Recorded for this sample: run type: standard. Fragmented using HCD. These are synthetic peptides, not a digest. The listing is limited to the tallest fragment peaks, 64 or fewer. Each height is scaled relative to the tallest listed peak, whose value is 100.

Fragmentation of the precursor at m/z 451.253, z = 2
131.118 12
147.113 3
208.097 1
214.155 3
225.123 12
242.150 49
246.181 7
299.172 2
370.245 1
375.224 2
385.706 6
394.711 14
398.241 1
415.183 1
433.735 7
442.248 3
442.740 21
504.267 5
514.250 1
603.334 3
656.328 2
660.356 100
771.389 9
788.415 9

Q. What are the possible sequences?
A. LQGVEEVK
Est. probability: 99%
Other candidates: none in contention

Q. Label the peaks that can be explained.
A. 147.11 -> y1, 214.16 -> a2, 225.12 -> b2-NH3, 242.15 -> b2, 246.18 -> y2, 299.17 -> b3, 370.25 -> a4, 375.22 -> y3, 385.71 -> y7-H2O²⁺, 394.71 -> y7²⁺, 398.24 -> b4, 415.18 -> int(GVEE), 442.25 -> parent-H2O²⁺, 442.74 -> parent-NH3²⁺, 504.27 -> y4, 603.33 -> y5, 656.33 -> b6, 660.36 -> y6, 771.39 -> y7-NH3, 788.42 -> y7

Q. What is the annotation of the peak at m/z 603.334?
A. mz=603.334; ion=y5; description=the last 5 residues (VEEVK), charge 1+

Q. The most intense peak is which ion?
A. For m/z 660.356, the assignment is y6: the last 6 residues (GVEEVK), charge 1+.

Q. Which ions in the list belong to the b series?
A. b2, b3, b4 and b6.

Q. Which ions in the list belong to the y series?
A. y1, y2, y3, y4, y5, y6 and y7.